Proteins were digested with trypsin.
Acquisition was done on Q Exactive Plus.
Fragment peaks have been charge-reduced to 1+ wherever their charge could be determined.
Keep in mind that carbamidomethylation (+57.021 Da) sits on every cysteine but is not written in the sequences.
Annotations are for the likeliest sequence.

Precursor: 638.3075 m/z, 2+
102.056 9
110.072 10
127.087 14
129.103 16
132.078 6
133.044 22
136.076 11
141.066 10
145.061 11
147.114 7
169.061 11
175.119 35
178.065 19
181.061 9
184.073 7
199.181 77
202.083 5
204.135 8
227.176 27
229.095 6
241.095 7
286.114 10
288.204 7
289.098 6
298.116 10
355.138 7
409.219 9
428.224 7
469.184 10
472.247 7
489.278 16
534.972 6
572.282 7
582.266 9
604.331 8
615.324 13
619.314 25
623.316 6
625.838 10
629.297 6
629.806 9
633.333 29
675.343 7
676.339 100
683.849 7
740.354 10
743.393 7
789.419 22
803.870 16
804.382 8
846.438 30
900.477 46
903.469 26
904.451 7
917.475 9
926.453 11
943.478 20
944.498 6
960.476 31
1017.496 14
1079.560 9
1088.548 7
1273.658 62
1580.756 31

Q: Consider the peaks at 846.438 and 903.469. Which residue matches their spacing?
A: The spacing of 57.031 matches glycine (G), whose residue mass is 57.021.

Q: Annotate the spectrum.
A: y_1 (175.119), y_2 (288.204), y_7 (846.438), y_8 (903.469), y_9 (960.476), b_2 (202.083), y_9-NH3 (943.478), b_2-H2O (184.073), b_3-H2O (298.116), b_4-H2O (355.138), precursor-H2O++ (629.297), precursor-NH3++ (629.806), Imm-E (102.056)

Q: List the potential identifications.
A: SNNGGAENIMLR
Probability: 99%

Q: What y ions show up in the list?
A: y1, y2, y7, y8 and y9.

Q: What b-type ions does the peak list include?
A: b2.

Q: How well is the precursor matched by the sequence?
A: We calculate m/z 638.3091, so the error is -2.6 ppm.